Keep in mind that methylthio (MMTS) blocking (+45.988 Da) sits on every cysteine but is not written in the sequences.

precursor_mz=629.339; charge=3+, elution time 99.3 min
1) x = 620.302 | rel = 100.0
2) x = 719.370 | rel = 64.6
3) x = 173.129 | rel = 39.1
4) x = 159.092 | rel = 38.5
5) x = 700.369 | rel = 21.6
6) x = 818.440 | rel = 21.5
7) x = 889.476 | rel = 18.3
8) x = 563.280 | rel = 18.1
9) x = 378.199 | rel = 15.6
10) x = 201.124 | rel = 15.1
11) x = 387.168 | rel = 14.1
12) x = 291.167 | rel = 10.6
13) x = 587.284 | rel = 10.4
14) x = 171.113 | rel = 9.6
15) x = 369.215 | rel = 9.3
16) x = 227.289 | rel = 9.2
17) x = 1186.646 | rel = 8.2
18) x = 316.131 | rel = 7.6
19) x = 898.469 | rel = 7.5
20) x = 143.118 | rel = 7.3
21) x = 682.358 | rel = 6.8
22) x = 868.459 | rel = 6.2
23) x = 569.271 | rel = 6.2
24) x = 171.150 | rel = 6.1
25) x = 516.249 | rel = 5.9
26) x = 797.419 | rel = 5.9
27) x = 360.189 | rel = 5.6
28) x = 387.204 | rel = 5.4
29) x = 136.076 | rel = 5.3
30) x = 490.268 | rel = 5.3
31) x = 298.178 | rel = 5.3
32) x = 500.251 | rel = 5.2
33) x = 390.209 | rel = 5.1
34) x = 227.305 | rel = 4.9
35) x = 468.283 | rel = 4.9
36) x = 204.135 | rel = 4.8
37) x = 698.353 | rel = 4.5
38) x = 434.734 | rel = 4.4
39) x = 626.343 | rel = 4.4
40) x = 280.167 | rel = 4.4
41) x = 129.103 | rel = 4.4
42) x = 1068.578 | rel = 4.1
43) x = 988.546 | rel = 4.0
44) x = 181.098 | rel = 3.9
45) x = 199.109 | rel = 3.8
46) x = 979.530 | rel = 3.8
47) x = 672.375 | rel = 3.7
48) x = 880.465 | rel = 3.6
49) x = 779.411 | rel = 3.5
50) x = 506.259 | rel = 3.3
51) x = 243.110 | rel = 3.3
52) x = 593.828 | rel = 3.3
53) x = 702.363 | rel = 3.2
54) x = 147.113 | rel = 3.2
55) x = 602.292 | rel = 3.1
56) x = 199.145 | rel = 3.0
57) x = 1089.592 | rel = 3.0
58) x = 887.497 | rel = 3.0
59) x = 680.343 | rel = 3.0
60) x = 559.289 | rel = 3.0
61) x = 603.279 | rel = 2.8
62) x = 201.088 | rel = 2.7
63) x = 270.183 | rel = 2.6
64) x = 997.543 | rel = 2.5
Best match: SLWEALPTVAVVGGQSSGK
Match confidence: 0.99
Modifications: none | Matched intensity: 91% | Bonds covered: 17 of 18
Labelled peaks:
1) x = 620.302 | rel = 100.0 | ann = y7
2) x = 719.370 | rel = 64.6 | ann = y8
3) x = 173.129 | rel = 39.1 | ann = a2
4) x = 159.092 | rel = 38.5 | ann = W immonium
5) x = 700.369 | rel = 21.6 | ann = b6
6) x = 818.440 | rel = 21.5 | ann = y9
7) x = 889.476 | rel = 18.3 | ann = y10
8) x = 563.280 | rel = 18.1 | ann = y6
9) x = 378.199 | rel = 15.6 | ann = y4
10) x = 201.124 | rel = 15.1 | ann = b2
11) x = 387.168 | rel = 14.1 | ann = internal WEA
12) x = 291.167 | rel = 10.6 | ann = y3
13) x = 587.284 | rel = 10.4 | ann = b5
14) x = 171.113 | rel = 9.6 | ann = internal VA
15) x = 369.215 | rel = 9.3 | ann = internal PTVA
16) x = 227.289 | rel = 9.2 | ann = unknown
17) x = 1186.646 | rel = 8.2 | ann = y13
18) x = 316.131 | rel = 7.6 | ann = internal WE
19) x = 898.469 | rel = 7.5 | ann = b8
20) x = 143.118 | rel = 7.3 | ann = internal VA-CO
21) x = 682.358 | rel = 6.8 | ann = b6-H2O
22) x = 868.459 | rel = 6.2 | ann = unknown
23) x = 569.271 | rel = 6.2 | ann = b5-H2O
24) x = 171.150 | rel = 6.1 | ann = internal VV-CO
25) x = 516.249 | rel = 5.9 | ann = b4
26) x = 797.419 | rel = 5.9 | ann = b7
27) x = 360.189 | rel = 5.6 | ann = y8++
28) x = 387.204 | rel = 5.4 | ann = b3
29) x = 136.076 | rel = 5.3 | ann = unknown
30) x = 490.268 | rel = 5.3 | ann = unknown
31) x = 298.178 | rel = 5.3 | ann = internal PTV
32) x = 500.251 | rel = 5.2 | ann = internal LWEA
33) x = 390.209 | rel = 5.1 | ann = unknown
34) x = 227.305 | rel = 4.9 | ann = unknown
35) x = 468.283 | rel = 4.9 | ann = internal PTVAV
36) x = 204.135 | rel = 4.8 | ann = y2
37) x = 698.353 | rel = 4.5 | ann = unknown
38) x = 434.734 | rel = 4.4 | ann = unknown
39) x = 626.343 | rel = 4.4 | ann = unknown
40) x = 280.167 | rel = 4.4 | ann = internal PTV-H2O
41) x = 129.103 | rel = 4.4 | ann = y1-H2O
42) x = 1068.578 | rel = 4.1 | ann = b10
43) x = 988.546 | rel = 4.0 | ann = y11
44) x = 181.098 | rel = 3.9 | ann = internal PT-H2O
45) x = 199.109 | rel = 3.8 | ann = internal PT
46) x = 979.530 | rel = 3.8 | ann = b9-H2O
47) x = 672.375 | rel = 3.7 | ann = a6
48) x = 880.465 | rel = 3.6 | ann = b8-H2O
49) x = 779.411 | rel = 3.5 | ann = b7-H2O
50) x = 506.259 | rel = 3.3 | ann = y5
51) x = 243.110 | rel = 3.3 | ann = internal GGQ
52) x = 593.828 | rel = 3.3 | ann = y13++
53) x = 702.363 | rel = 3.2 | ann = unknown
54) x = 147.113 | rel = 3.2 | ann = y1
55) x = 602.292 | rel = 3.1 | ann = y7-H2O
56) x = 199.145 | rel = 3.0 | ann = internal VV
57) x = 1089.592 | rel = 3.0 | ann = y12
58) x = 887.497 | rel = 3.0 | ann = unknown
59) x = 680.343 | rel = 3.0 | ann = unknown
60) x = 559.289 | rel = 3.0 | ann = a5
61) x = 603.279 | rel = 2.8 | ann = y7-NH3
62) x = 201.088 | rel = 2.7 | ann = internal EA
63) x = 270.183 | rel = 2.6 | ann = internal VAV
64) x = 997.543 | rel = 2.5 | ann = b9

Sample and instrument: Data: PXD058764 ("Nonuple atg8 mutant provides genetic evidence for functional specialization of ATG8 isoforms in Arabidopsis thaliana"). The sample analysed here came from Arabidopsis thaliana. Experimental condition: strain: Col-0; material: seedlings, 7-day-old; extract: streptavidin pull-down of biotinylated proteins, on-bead trypsin digest. Proteins were subjected to digestion with trypsin. Fragmentation: HCD; instrument: Orbitrap Exploris 480.